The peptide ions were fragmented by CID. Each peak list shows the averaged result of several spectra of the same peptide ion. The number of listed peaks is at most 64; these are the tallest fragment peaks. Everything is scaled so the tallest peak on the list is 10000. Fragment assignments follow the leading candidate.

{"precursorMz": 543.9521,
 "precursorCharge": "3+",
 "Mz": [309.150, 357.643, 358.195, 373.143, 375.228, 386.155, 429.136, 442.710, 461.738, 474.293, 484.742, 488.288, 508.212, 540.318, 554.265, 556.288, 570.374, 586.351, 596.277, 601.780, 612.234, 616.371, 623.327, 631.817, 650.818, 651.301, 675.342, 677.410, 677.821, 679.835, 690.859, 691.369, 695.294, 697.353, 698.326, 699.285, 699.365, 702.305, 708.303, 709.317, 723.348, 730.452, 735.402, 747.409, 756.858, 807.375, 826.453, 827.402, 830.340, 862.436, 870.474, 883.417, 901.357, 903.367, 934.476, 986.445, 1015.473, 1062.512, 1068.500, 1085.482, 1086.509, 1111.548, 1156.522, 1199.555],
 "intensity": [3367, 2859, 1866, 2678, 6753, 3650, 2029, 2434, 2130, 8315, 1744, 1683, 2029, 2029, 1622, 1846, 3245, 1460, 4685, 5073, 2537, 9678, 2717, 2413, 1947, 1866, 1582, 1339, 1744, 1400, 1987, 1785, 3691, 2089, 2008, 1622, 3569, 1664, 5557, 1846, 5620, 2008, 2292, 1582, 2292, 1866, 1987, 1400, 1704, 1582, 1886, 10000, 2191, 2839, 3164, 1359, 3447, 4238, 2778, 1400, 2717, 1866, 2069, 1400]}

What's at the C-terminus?
R, that is, arginine.

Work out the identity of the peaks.
375.228 -> y3, 474.293 -> y4, 616.371 -> y6, 747.409 -> y7, 862.436 -> y8, 1062.512 -> y10, 1199.555 -> y11, 723.348 -> y13++, 697.353 -> b6, 883.417 -> b8, 1085.482 -> b10, 1156.522 -> b11, 358.195 -> y3-NH3

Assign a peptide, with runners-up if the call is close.
AIFVHEADMAAVTVR
Estimated confidence: secure

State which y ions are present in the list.
y3, y4, y6, y7, y8, y10, y11 and y13.

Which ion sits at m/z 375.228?
The peak at m/z 375.228 belongs to y3, i.e. the last 3 residues (TVR), charge 1+.